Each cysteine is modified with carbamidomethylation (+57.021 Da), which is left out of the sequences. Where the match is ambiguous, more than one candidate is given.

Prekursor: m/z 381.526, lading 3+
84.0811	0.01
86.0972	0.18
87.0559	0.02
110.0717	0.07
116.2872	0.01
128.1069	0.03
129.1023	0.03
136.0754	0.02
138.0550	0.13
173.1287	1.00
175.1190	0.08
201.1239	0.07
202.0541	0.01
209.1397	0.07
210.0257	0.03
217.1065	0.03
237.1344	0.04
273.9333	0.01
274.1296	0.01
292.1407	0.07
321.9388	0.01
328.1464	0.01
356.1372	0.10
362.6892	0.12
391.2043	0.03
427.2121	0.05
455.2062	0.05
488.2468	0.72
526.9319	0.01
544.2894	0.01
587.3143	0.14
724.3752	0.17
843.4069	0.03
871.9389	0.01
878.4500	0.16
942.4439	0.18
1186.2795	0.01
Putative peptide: SIAM[Oxidation]HVPSER
Confidence: confident
PTMs: oxidation on M4; Chemical formula: C47H79N15O16S; Matched intensity: 84%; Cleavages seen: 5 of 9; Protein match: Beta-ketoacyl-[acyl-carrier-protein] synthase III (fabH, O24994); Order taken from the database: S1-I2, A3-M4, P7-E9
Identified fragments: 175.1190 y1, 488.2468 y4, 587.3143 y5, 724.3752 y6, 362.6892 y6^2+, 942.4439 y8, 201.1239 b2, 878.4500 y8-64, 173.1287 a2, 209.1397 internal HV-28, 237.1344 internal HV, 356.1372 internal AM[Oxidation]H, 455.2062 internal AM[Oxidation]HV, 86.0972 immonium L/I, 110.0717 immonium H

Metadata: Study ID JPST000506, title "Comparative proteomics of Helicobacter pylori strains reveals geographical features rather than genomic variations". Sample conditions: organism: Helicobacter pylori. The proteins underwent trypsin digestion.